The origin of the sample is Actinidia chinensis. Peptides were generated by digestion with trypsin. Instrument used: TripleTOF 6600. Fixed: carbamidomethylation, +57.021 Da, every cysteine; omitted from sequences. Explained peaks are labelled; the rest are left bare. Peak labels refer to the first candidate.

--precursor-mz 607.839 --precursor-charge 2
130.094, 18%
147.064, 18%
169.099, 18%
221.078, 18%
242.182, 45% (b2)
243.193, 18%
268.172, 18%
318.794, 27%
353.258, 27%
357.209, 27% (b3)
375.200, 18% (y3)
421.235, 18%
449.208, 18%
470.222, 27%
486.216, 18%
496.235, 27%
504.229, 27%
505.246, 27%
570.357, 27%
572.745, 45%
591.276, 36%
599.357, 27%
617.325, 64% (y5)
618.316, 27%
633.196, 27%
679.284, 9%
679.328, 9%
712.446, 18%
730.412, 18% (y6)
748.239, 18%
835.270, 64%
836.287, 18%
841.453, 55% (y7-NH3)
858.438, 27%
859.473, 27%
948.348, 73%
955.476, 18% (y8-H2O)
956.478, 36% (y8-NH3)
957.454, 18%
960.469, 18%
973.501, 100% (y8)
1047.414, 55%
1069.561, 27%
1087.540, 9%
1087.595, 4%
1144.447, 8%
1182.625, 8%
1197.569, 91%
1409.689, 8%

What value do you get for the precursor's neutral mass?
1213.663 Da. Working: subtract the proton mass 1.00728 from the m/z, then multiply by 2.

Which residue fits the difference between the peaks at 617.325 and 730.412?
The step is 113.087; leucine or isoleucine (L/I) has residue mass 113.084 and matches it.

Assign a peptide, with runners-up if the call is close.
LKDQLLENNK
ID confidence: confident, 99%
Competing matches: n/a

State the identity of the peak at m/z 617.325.
It is y5 at m/z 617.325: the last 5 residues (LENNK), charge 1+.

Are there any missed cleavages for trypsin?
1, located after K2.

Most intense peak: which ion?
m/z 973.501 is assigned as y8, that is, the last 8 residues (DQLLENNK), charge 1+.

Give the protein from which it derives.
isoleucine--tRNA ligase (CEY00_Acc08963, A0A2R6R952), residues 455 to 464 (shared; other genes: 1).